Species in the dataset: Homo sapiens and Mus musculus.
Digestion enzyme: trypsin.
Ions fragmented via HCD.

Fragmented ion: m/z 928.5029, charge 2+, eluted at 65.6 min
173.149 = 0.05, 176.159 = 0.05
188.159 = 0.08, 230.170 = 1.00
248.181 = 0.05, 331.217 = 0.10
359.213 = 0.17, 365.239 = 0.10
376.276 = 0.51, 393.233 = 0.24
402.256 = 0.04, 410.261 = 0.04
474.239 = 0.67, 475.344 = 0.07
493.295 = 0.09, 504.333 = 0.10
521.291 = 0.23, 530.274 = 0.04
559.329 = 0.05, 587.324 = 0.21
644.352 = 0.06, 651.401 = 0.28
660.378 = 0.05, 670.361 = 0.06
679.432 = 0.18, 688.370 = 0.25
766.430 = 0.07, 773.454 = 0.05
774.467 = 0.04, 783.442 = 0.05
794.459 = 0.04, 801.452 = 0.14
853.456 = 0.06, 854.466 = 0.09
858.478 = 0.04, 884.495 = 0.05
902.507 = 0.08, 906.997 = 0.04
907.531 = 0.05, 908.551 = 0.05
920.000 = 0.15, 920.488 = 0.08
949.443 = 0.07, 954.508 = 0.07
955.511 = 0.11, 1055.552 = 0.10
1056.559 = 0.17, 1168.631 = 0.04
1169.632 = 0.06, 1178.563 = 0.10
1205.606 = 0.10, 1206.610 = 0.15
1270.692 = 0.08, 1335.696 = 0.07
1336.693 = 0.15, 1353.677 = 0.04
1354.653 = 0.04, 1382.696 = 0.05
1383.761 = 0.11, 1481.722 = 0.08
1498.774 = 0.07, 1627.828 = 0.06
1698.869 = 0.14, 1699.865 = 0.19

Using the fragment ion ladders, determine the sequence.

Precursor m/z 928.5029 at 2+ works out to 1854.991 Da neutral mass.

y series, C-terminal residue first, counted from water plus a proton (19.018):
y1 376.276: +357.258 = K(+229.16)
y2 504.333: +128.057 = Q
y3 651.401: +147.068 = F
y4 766.430: +115.029 = D
y5 853.456: +87.026 = S
y6 954.508: +101.052 = T
y7 1055.552: +101.044 = T
y8 1168.631: +113.079 = L/I
From the final y ion to the whole peptide (MH+): 687.37 = unidentified residues

b series, reading in from the N-terminus, initial value a proton (1.007):
b1 359.213: +358.206 = E with the terminal +229.16
b2 474.239: +115.026 = D
b3 587.324: +113.085 = L/I
b4 688.370: +101.046 = T
b5 801.452: +113.082 = L/I
b6 902.507: +101.055 = T
b? 1205.606: +303.099 = unidentified residues
Mass difference, last b ion to MH+ minus H2O: 632.38 = unidentified residues

Match: [TMT6plex]-EDLTLTTSDFQK[TMT6plex], calculated mass 1854.998 Da. These steps cannot tell L from I.

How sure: firm
Ions assigned: 376.28: y1 | 504.33: y2 | 651.40: y3 | 766.43: y4 | 853.46: y5 | 954.51: y6 | 1055.55: y7 | 1168.63: y8 | 359.21: b1 | 474.24: b2 | 587.32: b3 | 688.37: b4 | 801.45: b5 | 902.51: b6 | 1205.61: b9 | 670.36: b4-H2O | 783.44: b5-H2O | 884.50: b6-H2O | 331.22: a1 | 559.33: a3 | 660.38: a4 | 773.45: a5 | 920.00: p-NH3++ | 230.17: intact tag | 1169.63: y8 M+1